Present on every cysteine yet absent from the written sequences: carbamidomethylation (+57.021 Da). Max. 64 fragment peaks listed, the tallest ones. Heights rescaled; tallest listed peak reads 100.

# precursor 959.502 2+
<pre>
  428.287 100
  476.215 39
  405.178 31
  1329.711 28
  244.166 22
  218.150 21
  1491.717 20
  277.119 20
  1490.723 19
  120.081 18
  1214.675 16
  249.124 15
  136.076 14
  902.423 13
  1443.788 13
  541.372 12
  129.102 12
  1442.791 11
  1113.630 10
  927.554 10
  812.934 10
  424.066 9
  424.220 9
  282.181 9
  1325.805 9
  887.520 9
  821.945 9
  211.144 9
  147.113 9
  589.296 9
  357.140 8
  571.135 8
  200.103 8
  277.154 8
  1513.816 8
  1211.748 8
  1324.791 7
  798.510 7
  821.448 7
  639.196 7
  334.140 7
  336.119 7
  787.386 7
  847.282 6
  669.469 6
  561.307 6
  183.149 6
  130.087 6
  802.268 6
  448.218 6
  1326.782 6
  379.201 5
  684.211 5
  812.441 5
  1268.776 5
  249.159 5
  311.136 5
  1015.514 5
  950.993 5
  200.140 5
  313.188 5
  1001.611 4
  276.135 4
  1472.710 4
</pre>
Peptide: FQ(+0.98)QAIDTWEEKIPLAK
Est. probability: 95%
Alternative assignments: none found
Molecular formula: C89H136N20O27; Monoisotopic mass: 1916.9884 Da; Share of listed intensity explained: 72%; Cleavages seen: 13 of 15; Protein's organism: Homo sapiens; Measured neutral mass: 1916.989 Da
Fragment ions: y_4 at 428.287; b_4 at 476.215; b_3 at 405.178; y_11 at 1329.711; y_2 at 218.150; b_12 13C at 1491.717; b_2 at 277.119; b_12 at 1490.723; immonium F at 120.081; y_10 at 1214.675; a_2 at 249.124; y_12 13C at 1443.788; y_5 at 541.372; y_1-H2O at 129.102; y_12 at 1442.791; y_9 at 1113.630; y_8 at 927.554; y_14-NH3++ at 812.934; internal PLA at 282.181; y_14++ 13C at 821.945; internal IP at 211.144; y_1 at 147.113; b_5 at 589.296; internal QA at 200.103; y_13 at 1513.816; y_7 at 798.510; y_14++ at 821.448; y_6 at 669.469; a_5 at 561.307; internal IP-CO at 183.149; y_1-NH3 at 130.087; a_4 at 448.218; y_14-H2O++ at 812.441; precursor-NH3++ at 950.993; y_2-H2O at 200.140; internal QAI at 313.188; b_12-H2O at 1472.710

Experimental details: Source species: Homo sapiens. Digest: trypsin. Fragmentation: HCD.